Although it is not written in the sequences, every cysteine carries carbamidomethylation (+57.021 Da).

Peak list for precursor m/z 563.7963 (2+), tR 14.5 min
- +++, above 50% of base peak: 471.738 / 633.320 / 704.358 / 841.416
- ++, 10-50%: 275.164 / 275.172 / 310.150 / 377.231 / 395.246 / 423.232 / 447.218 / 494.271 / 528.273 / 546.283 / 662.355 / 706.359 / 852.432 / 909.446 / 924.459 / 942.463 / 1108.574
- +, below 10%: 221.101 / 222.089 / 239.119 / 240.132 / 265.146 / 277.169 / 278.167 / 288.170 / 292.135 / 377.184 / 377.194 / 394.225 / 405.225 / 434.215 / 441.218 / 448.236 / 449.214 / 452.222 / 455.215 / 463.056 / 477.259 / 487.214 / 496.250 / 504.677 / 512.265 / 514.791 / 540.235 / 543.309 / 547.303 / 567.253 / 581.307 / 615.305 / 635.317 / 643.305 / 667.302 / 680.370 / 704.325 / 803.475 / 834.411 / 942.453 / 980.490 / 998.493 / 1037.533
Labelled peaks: y3 = 275.172, int. THA = 310.150, b4-H2O = 405.225, b4 = 423.232, y5 = 447.218, y10++ = 471.738, b5 = 494.271, y11++ = 528.273, y6 = 546.283, b6 = 581.307, y7-H2O = 615.305, y7 = 633.320, b7-H2O = 662.355, b7 = 680.370, y8 = 704.358, b9-H2O = 834.411, y9 = 841.416, b9 = 852.432, b10 = 909.446, y10-H2O = 924.459, y10 = 942.463, b11 = 980.490, y11-H2O = 1037.533
First choice: ALTHASVGDGAK, probability 0.99
Calculated mass: 1125.5778 Da; Mass error: +0.2 ppm; Matched intensity: 68%; Bonds covered: 10 of 11; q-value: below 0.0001; Organism: Caulobacter vibrioides; Residues whose order the peaks leave open: G8-D9

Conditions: The biological source of the sample is Caulobacter vibrioides NA1000. Protein digestion was performed with trypsin. Mass spectrometer: timsTOF Pro.